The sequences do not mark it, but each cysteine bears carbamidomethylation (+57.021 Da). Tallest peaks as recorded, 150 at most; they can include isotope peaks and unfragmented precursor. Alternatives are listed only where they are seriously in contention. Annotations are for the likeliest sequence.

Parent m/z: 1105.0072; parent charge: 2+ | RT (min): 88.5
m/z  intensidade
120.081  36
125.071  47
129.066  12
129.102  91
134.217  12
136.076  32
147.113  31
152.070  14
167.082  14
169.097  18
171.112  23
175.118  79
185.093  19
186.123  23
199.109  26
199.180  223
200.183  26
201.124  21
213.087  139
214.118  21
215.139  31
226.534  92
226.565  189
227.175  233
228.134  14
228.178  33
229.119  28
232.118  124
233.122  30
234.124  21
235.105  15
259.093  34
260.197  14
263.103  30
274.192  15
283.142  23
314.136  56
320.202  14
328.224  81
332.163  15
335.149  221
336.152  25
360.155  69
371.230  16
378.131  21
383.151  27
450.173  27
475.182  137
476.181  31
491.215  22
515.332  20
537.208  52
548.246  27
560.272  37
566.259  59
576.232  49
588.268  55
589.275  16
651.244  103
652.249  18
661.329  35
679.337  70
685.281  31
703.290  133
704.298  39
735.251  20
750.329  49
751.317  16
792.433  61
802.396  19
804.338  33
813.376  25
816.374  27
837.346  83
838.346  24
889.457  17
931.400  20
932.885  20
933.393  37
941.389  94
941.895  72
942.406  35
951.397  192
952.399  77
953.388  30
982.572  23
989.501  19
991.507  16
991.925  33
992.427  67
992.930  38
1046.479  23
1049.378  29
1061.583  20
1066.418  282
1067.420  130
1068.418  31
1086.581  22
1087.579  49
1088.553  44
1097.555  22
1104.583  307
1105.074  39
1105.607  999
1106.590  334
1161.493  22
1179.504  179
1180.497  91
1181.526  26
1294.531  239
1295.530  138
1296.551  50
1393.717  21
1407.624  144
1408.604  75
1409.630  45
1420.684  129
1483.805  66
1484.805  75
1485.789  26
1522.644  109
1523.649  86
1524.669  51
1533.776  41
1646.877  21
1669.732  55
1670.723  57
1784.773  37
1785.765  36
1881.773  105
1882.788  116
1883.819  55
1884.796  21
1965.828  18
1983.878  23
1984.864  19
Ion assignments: 175.118 -> y1, 335.149 -> y2, 450.173 -> y3, 537.208 -> y4, 651.244 -> y5, 750.329 -> y6, 837.346 -> y7, 951.397 -> y8, 1066.418 -> y9, 1179.504 -> y10, 1294.531 -> y11, 1407.624 -> y12, 1522.644 -> y13, 1669.732 -> y14, 1881.773 -> y16, 941.389 -> y16^2+, 991.925 -> y17^2+, 227.175 -> b2, 328.224 -> b3, 802.396 -> b7, 933.393 -> y8-H2O, 1049.378 -> y9-NH3, 1161.493 -> y10-H2O, 932.885 -> y16-NH3^2+, 1965.828 -> y17-NH3, 199.180 -> a2, 171.112 -> internal-TP-CO, 185.093 -> internal-PD-CO, 186.123 -> internal-VN-CO, 199.109 -> internal-TP, 201.124 -> internal-DL-CO, 213.087 -> internal-PD, 214.118 -> internal-VN, 215.139 -> internal-IT, 229.119 -> internal-DL, 235.105 -> internal-DF-CO, 263.103 -> internal-DF, 314.136 -> internal-TPD, 360.155 -> internal-PDF, 378.131 -> internal-DFD, 475.182 -> internal-PDFD, 491.215 -> internal-DFDL, 588.268 -> internal-PDFDL, 703.290 -> internal-PDFDLD, 120.081 -> imm. F, 200.183 -> a2 13C, 228.178 -> b2 13C, 336.152 -> y2 13C, 476.181 -> internal-PDFD 13C, 589.275 -> internal-PDFDL 13C, 652.249 -> y5 13C, 704.298 -> internal-PDFDLD 13C, 838.346 -> y7 13C, 941.895 -> y16^2+ 13C, 952.399 -> y8 13C, 992.427 -> y17^2+ 13C, 992.930 -> y17^2+ 13C2, 1067.420 -> y9 13C, 1068.418 -> y9 13C2, 1295.530 -> y11 13C, 1523.649 -> y13 13C, 1670.723 -> y14 13C, 1882.788 -> y16 13C
Leading candidate: LITPDFDLDIDNSVNSDCR
Conf.: almost certain
PTMs: only the fixed ones
Monoisotopic mass: 2208.0005 Da
Precursor mass error: -0.3 ppm
Cleavages seen: 16 of 18
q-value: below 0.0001
Protein: Dipeptidyl aminopeptidase/acylaminoacyl peptidase (Ferpe_1527, H9UDK2)
Organism: Fervidobacterium pennivorans
Specificity: one end was not made by the enzyme
Stretches of unproven order: P4-D5

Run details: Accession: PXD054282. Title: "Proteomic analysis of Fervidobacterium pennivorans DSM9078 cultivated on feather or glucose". Species sampled: Fervidobacterium pennivorans DSM 9078. Experimental condition: strain: DSM 9078; genome: CP003260. Digestion was done with trypsin. The measurements were made on Orbitrap Exploris 480.